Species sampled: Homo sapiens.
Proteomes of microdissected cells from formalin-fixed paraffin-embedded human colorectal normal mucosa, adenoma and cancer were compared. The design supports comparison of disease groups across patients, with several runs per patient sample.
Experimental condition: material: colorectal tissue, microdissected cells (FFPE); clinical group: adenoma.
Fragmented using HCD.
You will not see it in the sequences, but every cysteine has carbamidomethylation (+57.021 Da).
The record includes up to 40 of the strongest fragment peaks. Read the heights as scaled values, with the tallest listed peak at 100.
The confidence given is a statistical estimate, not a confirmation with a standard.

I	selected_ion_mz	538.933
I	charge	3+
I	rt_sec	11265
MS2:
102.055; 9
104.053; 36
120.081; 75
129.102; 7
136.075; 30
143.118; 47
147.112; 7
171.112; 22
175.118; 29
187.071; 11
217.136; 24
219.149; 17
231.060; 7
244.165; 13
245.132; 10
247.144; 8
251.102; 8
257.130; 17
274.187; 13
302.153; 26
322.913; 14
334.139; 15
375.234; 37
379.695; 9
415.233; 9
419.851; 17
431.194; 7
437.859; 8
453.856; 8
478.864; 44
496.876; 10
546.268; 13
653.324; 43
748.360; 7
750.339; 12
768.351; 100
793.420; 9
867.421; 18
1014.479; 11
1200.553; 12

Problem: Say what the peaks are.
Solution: 175.118 -> y1, 274.187 -> y2, 375.234 -> y3, 653.324 -> y5, 768.351 -> y6, 867.421 -> y7, 1014.479 -> y8, 1200.553 -> y10, 171.112 -> b2, 302.153 -> b3, 415.233 -> b4, 750.339 -> y6-H2O, 143.118 -> a2, 187.071 -> int(GE), 217.136 -> int(LM-CO), 219.149 -> int(FV-CO), 231.060 -> int(DD), 245.132 -> int(LM), 247.144 -> int(FV), 334.139 -> int(GEF), 431.194 -> int(MLGE), 102.055 -> E immonium, 104.053 -> M immonium, 120.081 -> F immonium, 136.075 -> Y immonium

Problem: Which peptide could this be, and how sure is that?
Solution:
  GLMLGEFVDDYTVR - 99%

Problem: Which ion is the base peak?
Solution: m/z 768.351 is due to y6, that is, the last 6 residues (DDYTVR), charge 1+.

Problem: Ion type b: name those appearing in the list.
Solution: b2, b3 and b4.

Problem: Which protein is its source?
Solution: 26S proteasome non-ATPase regulatory subunit 14 (PSMD14, O00487), residues 55 to 68.